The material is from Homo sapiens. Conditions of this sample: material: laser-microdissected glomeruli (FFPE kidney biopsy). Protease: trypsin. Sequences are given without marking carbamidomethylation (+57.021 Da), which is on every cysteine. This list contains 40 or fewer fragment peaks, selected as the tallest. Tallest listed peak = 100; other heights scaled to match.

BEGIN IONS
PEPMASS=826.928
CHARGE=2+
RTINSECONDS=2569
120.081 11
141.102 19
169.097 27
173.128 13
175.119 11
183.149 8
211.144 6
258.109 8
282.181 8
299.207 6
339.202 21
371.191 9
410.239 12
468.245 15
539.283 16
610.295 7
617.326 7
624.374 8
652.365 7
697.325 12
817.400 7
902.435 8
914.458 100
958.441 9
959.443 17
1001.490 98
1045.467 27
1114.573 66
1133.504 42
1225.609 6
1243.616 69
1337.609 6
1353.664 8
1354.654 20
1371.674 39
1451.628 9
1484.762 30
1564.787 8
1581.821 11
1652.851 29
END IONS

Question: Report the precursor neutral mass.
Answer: 1651.841 Da, which is the difference m/z − 1.00728 multiplied by 2.

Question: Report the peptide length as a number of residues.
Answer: It contains 15 residues.

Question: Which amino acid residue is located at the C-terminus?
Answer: R = arginine.

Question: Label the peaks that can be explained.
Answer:
175.119,y1
617.326,y5
817.400,y7
914.458,y8
1001.490,y9
1114.573,y10
1243.616,y11
1371.674,y12
1484.762,y13
1581.821,y14
169.097,b2
282.181,b3
410.239,b4
539.283,b5
652.365,b6
1225.609,y11-H2O
1353.664,y12-H2O
1354.654,y12-NH3
1564.787,y14-NH3
141.102,a2
624.374,a6
1652.851,precursor
183.149,internal-PL-CO
211.144,internal-PL
258.109,internal-QE
339.202,internal-PLQ
371.191,internal-LQE
468.245,internal-PLQE

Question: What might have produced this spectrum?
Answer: APLQELSPAEEEALR, probability 0.99